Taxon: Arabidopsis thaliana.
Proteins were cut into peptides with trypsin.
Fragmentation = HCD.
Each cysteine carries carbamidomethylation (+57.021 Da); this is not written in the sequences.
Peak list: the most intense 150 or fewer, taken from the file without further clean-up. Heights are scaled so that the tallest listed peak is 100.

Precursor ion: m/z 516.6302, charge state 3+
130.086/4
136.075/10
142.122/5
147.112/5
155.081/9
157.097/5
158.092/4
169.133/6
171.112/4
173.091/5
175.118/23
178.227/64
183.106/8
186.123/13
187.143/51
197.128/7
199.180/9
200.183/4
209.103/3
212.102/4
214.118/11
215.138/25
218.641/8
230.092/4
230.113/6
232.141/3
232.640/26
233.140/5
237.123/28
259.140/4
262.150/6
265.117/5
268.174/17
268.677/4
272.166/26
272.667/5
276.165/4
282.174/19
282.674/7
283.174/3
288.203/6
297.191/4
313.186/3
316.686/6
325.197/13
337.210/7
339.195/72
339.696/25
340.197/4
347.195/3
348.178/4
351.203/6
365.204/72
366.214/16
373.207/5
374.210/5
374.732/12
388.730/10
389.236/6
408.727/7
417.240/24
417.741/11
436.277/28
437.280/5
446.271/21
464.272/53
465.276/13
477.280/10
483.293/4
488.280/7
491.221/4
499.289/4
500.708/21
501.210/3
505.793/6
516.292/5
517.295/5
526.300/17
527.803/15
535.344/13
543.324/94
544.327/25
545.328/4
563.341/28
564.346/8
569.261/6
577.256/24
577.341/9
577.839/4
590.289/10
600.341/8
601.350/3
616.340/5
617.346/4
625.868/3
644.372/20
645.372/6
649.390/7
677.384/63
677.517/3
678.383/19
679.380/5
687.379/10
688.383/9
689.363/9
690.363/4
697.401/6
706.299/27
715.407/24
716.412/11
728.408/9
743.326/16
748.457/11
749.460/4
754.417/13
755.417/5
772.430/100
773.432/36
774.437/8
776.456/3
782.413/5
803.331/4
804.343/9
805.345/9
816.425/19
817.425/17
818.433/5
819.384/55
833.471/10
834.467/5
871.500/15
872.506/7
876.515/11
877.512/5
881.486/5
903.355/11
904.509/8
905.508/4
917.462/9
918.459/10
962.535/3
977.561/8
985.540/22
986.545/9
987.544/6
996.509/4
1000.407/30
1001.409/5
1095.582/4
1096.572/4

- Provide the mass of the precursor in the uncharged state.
  Subtract 1.00728 from the m/z and multiply the result by 3: 1546.869 Da.

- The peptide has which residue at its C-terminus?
  Arginine, R.

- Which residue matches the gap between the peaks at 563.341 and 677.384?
  Taking the difference yields 114.043, in agreement with asparagine (N), residue mass 114.043.

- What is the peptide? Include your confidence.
  RAHVVNVGATPGLTR (prob. 0.99)

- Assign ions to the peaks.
  - 155.081: PG internal
- 157.097: VG internal
- 158.092: y1-NH3
- 171.112: GL internal
- 173.091: AT internal
- 175.118: y1
- 183.106: b3 2+
- 186.123: y3-H2O 2+
- 187.143: LT-CO internal
- 197.128: LT-H2O internal
- 209.103: AH internal
- 212.102: GAT-H2O internal
- 214.118: VN internal
- 215.138: LT internal
- 230.113: GAT internal
- 232.640: b4 2+
- 233.140: b4 2+ isotope
- 259.140: y2-NH3
- 272.166: y5 2+
- 272.667: y5 2+ isotope
- 276.165: y2
- 282.174: b5 2+
- 282.674: b5 2+ isotope
- 283.174: b5 2+ 2nd isotope
- 313.186: VVN internal
- 337.210: a3
- 339.195: b6 2+
- 339.696: b6 2+ isotope
- 340.197: b6 2+ 2nd isotope
- 347.195: b3-H2O
- 348.178: b3-NH3
- 365.204: b3
- 388.730: b7 2+
- 408.727: b8-NH3 2+
- 417.240: b8 2+
- 417.741: b8 2+ isotope
- 436.277: a4
- 437.280: a4 isotope
- 446.271: y4
- 464.272: b4
- 465.276: b4 isotope
- 526.300: y5-NH3
- 535.344: a5
- 543.324: y5
- 544.327: y5 isotope
- 545.328: y5 2nd isotope
- 563.341: b5
- 564.346: b5 isotope
- 644.372: y6
- 645.372: y6 isotope
- 649.390: a6
- 677.384: b6
- 678.383: b6 isotope
- 687.379: b14 2+
- 697.401: y7-H2O
- 715.407: y7
- 716.412: y7 isotope
- 748.457: a7
- 749.460: a7 isotope
- 754.417: y8-H2O
- 755.417: y8-H2O isotope
- 772.430: y8
- 773.432: y8 isotope
- 774.437: prec 2+
- 776.456: b7
- 833.471: b8
- 834.467: b8 isotope
- 871.500: y9
- 872.506: y9 isotope
- 876.515: a9
- 877.512: a9 isotope
- 904.509: b9
- 905.508: b9 isotope
- 985.540: y10
- 986.545: y10 isotope
- 987.544: y10 2nd isotope